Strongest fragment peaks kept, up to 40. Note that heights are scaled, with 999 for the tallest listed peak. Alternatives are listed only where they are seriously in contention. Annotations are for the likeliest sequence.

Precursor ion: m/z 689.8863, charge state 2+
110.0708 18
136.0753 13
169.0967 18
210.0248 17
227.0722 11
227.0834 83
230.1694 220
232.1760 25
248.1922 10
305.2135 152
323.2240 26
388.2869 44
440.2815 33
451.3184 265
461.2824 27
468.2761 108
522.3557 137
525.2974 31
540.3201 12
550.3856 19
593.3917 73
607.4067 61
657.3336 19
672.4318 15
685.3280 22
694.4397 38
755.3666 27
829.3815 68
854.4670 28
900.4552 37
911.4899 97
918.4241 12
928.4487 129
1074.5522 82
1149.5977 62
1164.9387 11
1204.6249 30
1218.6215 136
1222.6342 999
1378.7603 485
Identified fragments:
451.3184	y1
550.3856	y2
607.4067	y3
694.4397	y4
854.4670	y5
911.4899	y6
468.2761	b1
525.2974	b2
685.3280	b3
829.3815	b5
928.4487	b6
440.2815	a1
657.3336	a3
900.4552	a6
1378.7603	prec
136.0753	imm(Y)
305.2135	tag ion
Shortlist: {"[TMTpro]-YGC[Carbamidomethyl]SGVK[TMTpro]": 0.99}
Mods: a TMTpro tag on the N-terminus, carbamidomethylation on C3 and a TMTpro tag on K7
Precursor mass error: +0.6 ppm
Bonds covered: 6 of 6
Measured neutral mass: 1377.758 Da
Cleavage: one end was not made by the enzyme
Order taken from the database: none

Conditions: Peptides were generated by digestion with trypsin. The mass spectrometer used for acquisition was Orbitrap Exploris 480. Fragment peaks have been charge-reduced to 1+ wherever their charge could be determined.